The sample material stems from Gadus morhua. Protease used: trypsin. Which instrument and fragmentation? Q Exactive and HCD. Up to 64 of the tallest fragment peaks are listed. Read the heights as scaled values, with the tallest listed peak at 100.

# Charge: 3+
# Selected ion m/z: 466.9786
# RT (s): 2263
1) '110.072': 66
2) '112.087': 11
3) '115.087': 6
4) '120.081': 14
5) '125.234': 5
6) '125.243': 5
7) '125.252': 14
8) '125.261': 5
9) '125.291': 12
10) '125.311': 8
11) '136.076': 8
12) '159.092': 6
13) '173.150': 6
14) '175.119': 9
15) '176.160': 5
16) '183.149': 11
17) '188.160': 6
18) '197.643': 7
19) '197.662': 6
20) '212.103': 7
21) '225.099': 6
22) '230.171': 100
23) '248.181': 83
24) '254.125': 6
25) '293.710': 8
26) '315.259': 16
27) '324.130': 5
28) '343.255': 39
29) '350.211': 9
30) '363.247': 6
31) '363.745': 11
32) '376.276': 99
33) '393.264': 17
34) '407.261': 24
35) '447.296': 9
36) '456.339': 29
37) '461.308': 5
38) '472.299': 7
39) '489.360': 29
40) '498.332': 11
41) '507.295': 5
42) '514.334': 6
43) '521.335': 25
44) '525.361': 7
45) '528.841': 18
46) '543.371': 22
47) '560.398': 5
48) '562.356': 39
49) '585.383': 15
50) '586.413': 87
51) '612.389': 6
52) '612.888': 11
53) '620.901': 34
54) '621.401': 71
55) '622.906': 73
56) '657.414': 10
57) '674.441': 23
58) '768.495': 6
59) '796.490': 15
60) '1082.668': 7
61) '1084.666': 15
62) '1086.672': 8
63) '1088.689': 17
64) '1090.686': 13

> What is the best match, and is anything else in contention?
[TMT6plex]-ILSNRPIK[TMT6plex]
Estimated probability: 99%
Other candidates: -

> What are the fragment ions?
- imm(R-NH3), 112.087
- tag ion, 230.171
- y3++, 293.710
- a1, 315.259
- b1, 343.255
- y4-NH3++, 363.247
- y1, 376.276
- b5++, 407.261
- b2, 456.339
- precursor-NH3+++, 461.308
- y6++, 472.299
- y2, 489.360
- b3-H2O, 525.361
- y7++, 528.841
- b3, 543.371
- y3, 586.413
- b4, 657.414
- b5-NH3, 796.490

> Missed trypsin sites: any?
Missed sites: 0.